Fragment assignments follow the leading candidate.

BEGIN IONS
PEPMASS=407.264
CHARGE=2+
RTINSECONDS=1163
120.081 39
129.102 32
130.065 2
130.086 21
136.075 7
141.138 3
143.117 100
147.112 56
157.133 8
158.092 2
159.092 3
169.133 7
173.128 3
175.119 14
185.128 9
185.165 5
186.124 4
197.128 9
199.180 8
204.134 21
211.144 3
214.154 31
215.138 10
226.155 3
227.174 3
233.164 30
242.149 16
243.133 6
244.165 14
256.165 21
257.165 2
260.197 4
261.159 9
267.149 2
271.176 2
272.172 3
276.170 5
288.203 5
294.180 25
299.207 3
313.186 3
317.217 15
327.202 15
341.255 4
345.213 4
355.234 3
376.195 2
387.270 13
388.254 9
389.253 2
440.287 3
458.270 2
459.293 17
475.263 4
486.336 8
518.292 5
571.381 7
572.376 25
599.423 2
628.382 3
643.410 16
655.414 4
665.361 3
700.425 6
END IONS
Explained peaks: 147.11: y(1), 204.13: y(2), 317.22: y(3), 388.25: y(4), 459.29: y(5), 572.38: y(6), 643.41: y(7), 242.15: b(2), 355.23: b(3), 129.10: y(1)-H2O, 130.09: y(1)-NH3, 186.12: y(2)-H2O, 299.21: y(3)-H2O, 143.12: a(1), 214.15: a(2), 157.13: internal AI-CO, 185.13: internal AI, 256.17: internal AIA, 313.19: internal AAIG, 327.20: internal AIAA
Assignment: (cam)-LAIAAIGK
Certainty: 75%
Measured neutral mass: 812.513 Da

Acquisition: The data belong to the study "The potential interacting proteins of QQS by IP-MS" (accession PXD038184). Species sampled: Arabidopsis thaliana. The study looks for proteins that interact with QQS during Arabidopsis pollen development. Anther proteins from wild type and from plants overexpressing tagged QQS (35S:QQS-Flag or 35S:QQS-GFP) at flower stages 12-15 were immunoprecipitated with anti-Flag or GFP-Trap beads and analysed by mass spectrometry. Experimental condition: material: anthers; time: flower stage 12-15; extract: immunoprecipitate. The digestion used trypsin. The measurements used LTQ as the mass spectrometer and HCD for fragmentation.